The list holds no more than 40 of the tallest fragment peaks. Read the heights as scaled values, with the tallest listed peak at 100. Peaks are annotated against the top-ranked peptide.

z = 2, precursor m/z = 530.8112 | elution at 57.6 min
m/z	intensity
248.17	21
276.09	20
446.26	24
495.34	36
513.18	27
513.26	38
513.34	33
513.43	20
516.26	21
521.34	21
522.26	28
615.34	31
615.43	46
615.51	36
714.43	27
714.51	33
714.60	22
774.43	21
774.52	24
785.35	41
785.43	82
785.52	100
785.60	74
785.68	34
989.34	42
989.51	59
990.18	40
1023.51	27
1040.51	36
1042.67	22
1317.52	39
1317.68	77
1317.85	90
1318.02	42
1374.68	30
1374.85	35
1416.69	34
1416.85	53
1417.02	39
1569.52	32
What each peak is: 516.26 [y5]; 615.43 [y6 +V]; 714.51 [y7 +V]; 785.52 [y8 +A]; 276.09 [b2 +(cam)-FA]; 446.26 [b4 +AV]; 248.17 [a2]
Candidate sequences:
1. (cam)-FAAVVVVGNK [30%]
2. other [70%]
Precursor neutral mass: 1059.608 Da

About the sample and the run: Organisms in this study: Mycoplasmoides genitalium G37 and Mycoplasma mycoides subsp. capri str. GM12. Sample conditions: strain: JCVI-Syn3A; material: membrane-enriched cell fraction; genotype: synthetic minimal genome; medium: SP4 medium with 3 mg/mL maltose; time: stationary phase; extract: trypsin/Lys-C digest, C18 cleanup. For digestion, trypsin was used. The instrument was LTQ Orbitrap Velos Pro. Low-resolution MS/MS; allow 0.5 m/z on fragment masses.